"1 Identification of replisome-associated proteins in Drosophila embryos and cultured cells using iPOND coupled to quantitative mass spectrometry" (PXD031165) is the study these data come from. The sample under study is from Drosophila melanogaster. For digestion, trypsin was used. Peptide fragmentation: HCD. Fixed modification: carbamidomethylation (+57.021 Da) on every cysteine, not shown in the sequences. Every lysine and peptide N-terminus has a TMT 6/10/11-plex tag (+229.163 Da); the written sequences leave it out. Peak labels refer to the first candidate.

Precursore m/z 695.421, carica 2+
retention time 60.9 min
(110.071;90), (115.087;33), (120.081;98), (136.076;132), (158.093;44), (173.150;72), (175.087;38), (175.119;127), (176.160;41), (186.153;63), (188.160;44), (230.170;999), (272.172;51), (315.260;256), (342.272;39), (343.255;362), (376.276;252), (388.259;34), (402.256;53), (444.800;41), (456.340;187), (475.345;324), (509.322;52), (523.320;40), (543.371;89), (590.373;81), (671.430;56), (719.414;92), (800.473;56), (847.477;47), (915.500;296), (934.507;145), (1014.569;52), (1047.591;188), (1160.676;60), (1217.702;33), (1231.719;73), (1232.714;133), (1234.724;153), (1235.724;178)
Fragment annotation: whole tag 230.170 | b(1) 343.255 | y(2) 475.345 | b(6) 915.500 | a(1) 315.260 | y(1) 376.276 | y(7) 1047.591 | b(2) 456.340 | y(6) 934.507 | y(4) 719.414 | b(3) 543.371 | y(3) 590.373 | b(5) 800.473 | b(4) 671.430 | b(7) 1014.569 | y(5) 847.477
Candidate sequences:
1. ILSQEDVK, 0.99
Molecular formula: C56[13C]8H110N12[15N]2O19
Explained intensity: 67%
Cleavages seen: 7 of 7
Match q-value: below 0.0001
Taxon: Drosophila melanogaster
Neutral mass: 1388.827 Da
Order not shown by the fragments: none